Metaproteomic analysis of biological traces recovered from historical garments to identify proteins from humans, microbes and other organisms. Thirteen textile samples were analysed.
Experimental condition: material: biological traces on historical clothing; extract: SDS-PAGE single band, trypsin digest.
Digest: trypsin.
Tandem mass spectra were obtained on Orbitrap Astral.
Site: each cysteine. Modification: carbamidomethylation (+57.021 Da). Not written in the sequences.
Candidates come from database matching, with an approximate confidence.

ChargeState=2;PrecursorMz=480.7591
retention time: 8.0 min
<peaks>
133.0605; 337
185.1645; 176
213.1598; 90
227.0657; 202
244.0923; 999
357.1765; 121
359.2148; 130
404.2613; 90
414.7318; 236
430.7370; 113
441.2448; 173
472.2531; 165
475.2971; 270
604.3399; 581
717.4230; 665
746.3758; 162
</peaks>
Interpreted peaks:
404.2613: y_3 +TRK
475.2971: y_4 +A
604.3399: y_5 +E
717.4230: y_6 +I
359.2148: y_6++
244.0923: b_2 +DQ
357.1765: b_3 +I
414.7318: y_7-NH3++
227.0657: b_2-NH3
Ranking: {"DQIEATRK": "very high, 98%"}
Molecular formula: C39H69N13O15; Theoretical neutral mass: 959.5036 Da; Mass error: +0.0 ppm; Explained intensity: 73%; Bonds covered: 4 of 7; Observed mass: 959.504 Da; Order not fixed by the main ion series: D1-Q2, T6-K8